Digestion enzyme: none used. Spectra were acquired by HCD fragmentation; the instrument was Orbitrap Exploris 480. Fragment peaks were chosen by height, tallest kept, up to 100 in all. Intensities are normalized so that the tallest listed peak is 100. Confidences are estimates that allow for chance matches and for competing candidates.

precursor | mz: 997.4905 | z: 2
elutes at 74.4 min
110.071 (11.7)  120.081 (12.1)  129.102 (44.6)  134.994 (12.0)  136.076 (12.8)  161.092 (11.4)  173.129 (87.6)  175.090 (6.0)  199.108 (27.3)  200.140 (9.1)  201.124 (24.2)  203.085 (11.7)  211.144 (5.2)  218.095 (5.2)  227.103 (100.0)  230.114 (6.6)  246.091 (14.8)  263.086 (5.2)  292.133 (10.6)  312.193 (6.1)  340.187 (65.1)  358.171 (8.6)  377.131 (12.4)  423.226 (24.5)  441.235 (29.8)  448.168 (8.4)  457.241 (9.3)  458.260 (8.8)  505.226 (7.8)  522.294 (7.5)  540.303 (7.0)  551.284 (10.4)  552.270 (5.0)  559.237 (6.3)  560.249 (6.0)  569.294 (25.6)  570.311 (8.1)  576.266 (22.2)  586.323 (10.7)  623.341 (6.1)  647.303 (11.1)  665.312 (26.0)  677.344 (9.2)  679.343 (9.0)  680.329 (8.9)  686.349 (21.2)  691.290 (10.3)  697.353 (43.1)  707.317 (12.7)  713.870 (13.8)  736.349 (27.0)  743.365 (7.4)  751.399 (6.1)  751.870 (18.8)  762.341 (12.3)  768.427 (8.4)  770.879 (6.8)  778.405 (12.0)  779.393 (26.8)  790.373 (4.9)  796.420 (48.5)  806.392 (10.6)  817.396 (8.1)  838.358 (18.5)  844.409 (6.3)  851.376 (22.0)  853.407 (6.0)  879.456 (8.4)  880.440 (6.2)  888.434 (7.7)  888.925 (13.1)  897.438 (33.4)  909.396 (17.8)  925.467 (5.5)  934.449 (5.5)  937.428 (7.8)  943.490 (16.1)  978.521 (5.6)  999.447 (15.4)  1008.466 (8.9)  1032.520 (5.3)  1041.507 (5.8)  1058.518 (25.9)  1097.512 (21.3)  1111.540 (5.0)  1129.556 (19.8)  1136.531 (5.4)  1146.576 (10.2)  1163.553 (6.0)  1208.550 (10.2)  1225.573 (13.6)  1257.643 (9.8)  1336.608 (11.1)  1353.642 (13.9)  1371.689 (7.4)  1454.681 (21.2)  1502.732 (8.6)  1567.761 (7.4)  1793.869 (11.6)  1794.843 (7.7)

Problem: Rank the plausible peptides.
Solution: TVPELTQQVFDAKNMMAA - secure, 99%

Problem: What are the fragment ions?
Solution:
ion	m/z
immonium F	120.081
y2	161.092
a2	173.129
b2	201.124
y3	292.133
PEL internal	340.187
TQQ internal	358.171
NMM internal	377.131
PELT internal	441.235
NMMA internal	448.168
TQQV internal	457.241
KNMM internal	505.226
b5-H2O	522.294
b5	540.303
PELTQ internal	569.294
b6-H2O	623.341
y6	665.312
PELTQQ internal	697.353
y7	736.349
b7-H2O	751.399
y8	851.376
b8-H2O	879.456
b8-NH3	880.440
y16-H2O++	888.434
y16-NH3++	888.925
y16++	897.438
b9-H2O	978.521
y10	1097.512
y11-NH3	1208.550
y11	1225.573
y12-NH3	1336.608
y12	1353.642
y13	1454.681
y14	1567.761
y16	1793.869

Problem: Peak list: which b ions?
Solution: b2 and b5.

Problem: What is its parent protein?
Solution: Tubulin beta chain (TUBB, P07437, Homo sapiens), residues 285 to 302.

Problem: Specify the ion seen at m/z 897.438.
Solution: The peak at m/z 897.438 is the ion y16++, which here means the last 16 residues (PELTQQVFDAKNMMAA), charge 2+.